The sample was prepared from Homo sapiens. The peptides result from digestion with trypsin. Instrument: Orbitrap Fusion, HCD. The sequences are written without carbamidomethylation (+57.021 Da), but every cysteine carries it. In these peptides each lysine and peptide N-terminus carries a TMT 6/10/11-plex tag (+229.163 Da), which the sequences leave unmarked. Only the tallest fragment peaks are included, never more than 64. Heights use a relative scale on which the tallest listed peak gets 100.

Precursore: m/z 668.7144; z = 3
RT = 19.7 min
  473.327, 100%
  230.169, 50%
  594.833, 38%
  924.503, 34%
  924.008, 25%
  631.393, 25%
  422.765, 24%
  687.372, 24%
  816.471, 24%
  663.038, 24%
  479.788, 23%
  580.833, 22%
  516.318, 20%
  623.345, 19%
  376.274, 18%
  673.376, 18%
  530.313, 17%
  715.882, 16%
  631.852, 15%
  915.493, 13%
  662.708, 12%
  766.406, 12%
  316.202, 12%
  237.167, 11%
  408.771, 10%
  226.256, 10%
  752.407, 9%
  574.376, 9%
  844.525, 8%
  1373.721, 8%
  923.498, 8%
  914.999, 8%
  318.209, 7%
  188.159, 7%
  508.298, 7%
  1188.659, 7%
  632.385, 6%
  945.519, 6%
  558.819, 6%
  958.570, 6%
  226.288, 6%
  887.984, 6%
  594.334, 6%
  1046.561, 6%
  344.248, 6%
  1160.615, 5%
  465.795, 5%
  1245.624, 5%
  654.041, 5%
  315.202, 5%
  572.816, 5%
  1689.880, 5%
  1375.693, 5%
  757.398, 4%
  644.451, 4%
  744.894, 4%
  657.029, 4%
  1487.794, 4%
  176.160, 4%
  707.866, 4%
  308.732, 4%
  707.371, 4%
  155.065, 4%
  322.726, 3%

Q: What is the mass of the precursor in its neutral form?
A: The m/z less the proton mass (1.00728), all multiplied by 3, is 2003.121 Da.

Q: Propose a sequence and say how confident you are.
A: GKAENTEGQGTPK
Chance of being right: 99%

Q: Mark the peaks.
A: intact tag at 230.17; y(2)^2 at 237.17; y(4)^2 at 316.20; b(2)^2 at 322.73; y(1) at 376.27; b(4)^2 at 422.77; y(2) at 473.33; b(5)^2 at 479.79; b(6)^2 at 530.31; y(3) at 574.38; b(7)^2 at 594.83; b(8)^2 at 623.35; y(4) at 631.39; b(2) at 644.45; parent-H2O^3 at 662.71; parent-NH3^3 at 663.04; b(9)^2 at 687.37; b(10)-NH3^2 at 707.37; b(10)^2 at 715.88; b(11)-H2O^2 at 757.40; b(11)^2 at 766.41; y(6) at 816.47; b(4) at 844.53; y(7) at 945.52; b(5) at 958.57; y(8) at 1046.56; y(9) at 1160.62; b(7) at 1188.66; b(9) at 1373.72

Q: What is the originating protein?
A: DnaJ homolog subfamily C member 17 (DNAJC17, Q9NVM6), residues 160 to 172.

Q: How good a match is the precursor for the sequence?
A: The calculated m/z is 668.7158, so the error is -2.1 ppm.